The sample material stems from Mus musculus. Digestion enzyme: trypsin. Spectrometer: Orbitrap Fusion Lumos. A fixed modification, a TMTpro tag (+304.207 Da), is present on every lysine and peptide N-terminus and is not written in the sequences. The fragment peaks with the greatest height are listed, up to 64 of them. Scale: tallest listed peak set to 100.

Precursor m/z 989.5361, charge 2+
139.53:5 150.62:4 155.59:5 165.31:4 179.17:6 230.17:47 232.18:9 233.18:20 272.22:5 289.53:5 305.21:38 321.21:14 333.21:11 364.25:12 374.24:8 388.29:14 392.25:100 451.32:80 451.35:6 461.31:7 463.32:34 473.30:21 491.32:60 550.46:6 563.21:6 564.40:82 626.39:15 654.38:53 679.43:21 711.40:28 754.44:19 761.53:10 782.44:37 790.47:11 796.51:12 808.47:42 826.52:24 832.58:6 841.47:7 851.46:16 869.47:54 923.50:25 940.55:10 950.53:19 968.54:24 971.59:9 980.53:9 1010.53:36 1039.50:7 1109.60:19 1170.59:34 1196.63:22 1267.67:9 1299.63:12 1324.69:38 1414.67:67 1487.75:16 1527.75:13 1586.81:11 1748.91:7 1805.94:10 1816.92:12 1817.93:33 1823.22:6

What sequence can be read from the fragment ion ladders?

The precursor at m/z 989.5361, charge 2+, has a neutral mass of 1977.058 Da.

Reading the y ions from the C-terminus, with water plus a proton (19.018) as the start:
y1 451.32: +432.30 = K(+304.21)
y2 564.40: +113.08 = L/I
y3 679.43: +115.03 = D
y4 808.47: +129.04 = E
y5 923.50: +115.03 = D
y6 1010.53: +87.03 = S
y7 1109.60: +99.07 = V
y8 1196.63: +87.03 = S
y9 1267.67: +71.04 = A
y10 1324.69: +57.02 = G
y11 1487.75: +163.06 = Y
y12 1586.81: +99.06 = V
Subtract the last y ion from the whole peptide (MH+): 391.25 = S with the terminal +304.21

Take a proton (1.007) as the start and read the b series from the N-terminus:
b1 392.25: +391.24 = S with the terminal +304.21
b2 491.32: +99.07 = V
b3 654.38: +163.06 = Y
b4 711.40: +57.02 = G
b5 782.44: +71.04 = A
b6 869.47: +87.03 = S
b7 968.54: +99.07 = V
b9 1170.59: +202.05 = a gap that fits D + S (order open)
b10 1299.63: +129.04 = E
b11 1414.67: +115.04 = D
b12 1527.75: +113.08 = L/I
Delta (MH+ - H2O - last b): 432.30 = K(+304.21)

SVYGASVSDEDLK is the matched peptide, and its calculated mass is 1977.055 Da. The ladders do not distinguish L from I.

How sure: high, 99%
Peak annotations:
392.25 → b1
564.40 → y2
451.32 → y1
1414.67 → b11
491.32 → b2
869.47 → b6
654.38 → b3
808.47 → y4
305.21 → intact tag
1324.69 → y10
782.44 → b5
1010.53 → y6
1170.59 → b9
463.32 → a2
711.40 → b4
923.50 → y5
968.54 → b7
1196.63 → y8
473.30 → b2-H2O
679.43 → y3
950.53 → b7-H2O
1109.60 → y7
754.44 → a5
851.46 → b6-H2O
1487.75 → y11
626.39 → a3
1527.75 → b12
1299.63 → b10
364.25 → a1
1586.81 → y12
790.47 → y4-H2O
940.55 → a7
980.53 → parent-H2O 2+
1267.67 → y9
841.47 → a6